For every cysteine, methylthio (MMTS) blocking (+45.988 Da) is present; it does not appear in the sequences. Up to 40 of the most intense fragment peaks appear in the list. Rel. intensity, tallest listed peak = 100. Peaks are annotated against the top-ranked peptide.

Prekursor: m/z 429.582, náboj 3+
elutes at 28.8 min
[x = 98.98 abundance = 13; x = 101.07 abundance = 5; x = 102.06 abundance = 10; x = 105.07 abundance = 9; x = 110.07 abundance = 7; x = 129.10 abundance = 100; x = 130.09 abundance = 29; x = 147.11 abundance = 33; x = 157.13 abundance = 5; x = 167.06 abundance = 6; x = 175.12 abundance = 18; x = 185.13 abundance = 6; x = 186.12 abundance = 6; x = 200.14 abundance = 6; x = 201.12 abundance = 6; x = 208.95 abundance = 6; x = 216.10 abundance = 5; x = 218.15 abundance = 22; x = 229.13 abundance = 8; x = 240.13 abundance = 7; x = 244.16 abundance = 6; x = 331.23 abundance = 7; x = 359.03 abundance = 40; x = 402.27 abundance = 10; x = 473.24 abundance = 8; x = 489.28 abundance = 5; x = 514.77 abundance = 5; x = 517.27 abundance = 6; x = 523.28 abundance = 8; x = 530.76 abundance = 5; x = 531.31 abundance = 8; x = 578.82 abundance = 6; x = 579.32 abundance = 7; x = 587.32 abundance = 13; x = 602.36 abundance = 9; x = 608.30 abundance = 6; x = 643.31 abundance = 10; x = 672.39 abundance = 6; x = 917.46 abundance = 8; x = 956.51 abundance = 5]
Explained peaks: imm Q at 101.07 | imm E at 102.06 | y1-H2O+ at 129.10 | y1-NH3+ at 130.09 | y1+ at 147.11 | y2-H2O+ at 200.14 | y2-NH3+ at 201.12 | y2+ at 218.15 | y3+ at 331.23 | y4+ at 402.27 | y9-NH3++ at 514.77 | y9++ at 523.28 | y5+ at 531.31 | y10-NH3++ at 578.82 | y10-NH3++ iso1 at 579.32 | y10++ at 587.32 | y8+ at 917.46 | b8+ at 956.51
Suggested sequence: LKKEEQEALAK (high, 99%)
Elemental formula: C56H99N15O19 | Theoretical neutral mass: 1285.7242 Da | Share of listed intensity explained: 59% | Backbone bonds with an ion: 8 of 10 | From protein: Exocyst complex component SEC3 (SEC3, P33332) | Protein's organism: Saccharomyces cerevisiae

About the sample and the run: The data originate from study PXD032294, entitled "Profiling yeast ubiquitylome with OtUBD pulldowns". Sample source (organism): Saccharomyces cerevisiae. Sample conditions: material: whole cell lysate, affinity pulldown eluate; medium: YPD; time: mid-exponential phase. enzyme=trypsin. Run on Q Exactive.